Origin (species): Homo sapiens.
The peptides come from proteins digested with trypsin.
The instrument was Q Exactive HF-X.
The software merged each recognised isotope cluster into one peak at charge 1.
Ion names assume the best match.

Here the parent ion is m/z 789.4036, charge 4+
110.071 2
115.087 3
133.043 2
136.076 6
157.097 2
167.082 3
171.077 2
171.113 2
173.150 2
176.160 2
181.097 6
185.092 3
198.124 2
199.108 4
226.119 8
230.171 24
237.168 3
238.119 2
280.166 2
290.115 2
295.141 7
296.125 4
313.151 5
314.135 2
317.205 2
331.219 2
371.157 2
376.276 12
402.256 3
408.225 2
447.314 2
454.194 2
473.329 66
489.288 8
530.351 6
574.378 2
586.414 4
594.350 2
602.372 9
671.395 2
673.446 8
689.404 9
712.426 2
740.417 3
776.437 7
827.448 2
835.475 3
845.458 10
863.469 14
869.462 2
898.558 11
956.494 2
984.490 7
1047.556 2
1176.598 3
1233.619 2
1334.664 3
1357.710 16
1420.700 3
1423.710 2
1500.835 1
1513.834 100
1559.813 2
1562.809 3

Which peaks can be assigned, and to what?
376.276 -> y1 +K[TMT6plex], 473.329 -> y2 +P, 237.168 -> y2++, 586.414 -> y3 +L, 673.446 -> y4 +S, 898.558 -> y6 +PQ, 331.219 -> b1 +[TMT6plex]-T, 402.256 -> b2 +A, 489.288 -> b3 +S, 602.372 -> b4 +I, 689.404 -> b5 +S, 776.437 -> b6 +S, 863.469 -> b7 +S, 1047.556 -> b9 +PS, 1176.598 -> b10 +E, 1233.619 -> b11 +G, 1334.664 -> b12 +T, 671.395 -> b5-H2O, 845.458 -> b7-H2O, 574.378 -> a4, 835.475 -> a7, 157.097 -> int VG, 167.082 -> int SP-H2O, 171.113 -> int TP-CO, 181.097 -> int TP-H2O, 185.092 -> int SP, 198.124 -> int PQ-CO, 199.108 -> int TP, 226.119 -> int PQ, 295.141 -> int PQS-H2O, 296.125 -> int PSE-H2O, 313.151 -> int PQS, 314.135 -> int PSE, 371.157 -> int PSEG, 133.043 -> C(cam) immonium, 136.076 -> Y immonium, 230.171 -> intact tag

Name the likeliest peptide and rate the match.
[TMT6plex]-TASISSSPSEGTPTVGSYGC[Carbamidomethyl]TPQSLPK[TMT6plex]
Confidence: 99%

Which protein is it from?
La-related protein 1 (LARP1, Q6PKG0), residues 845 to 871.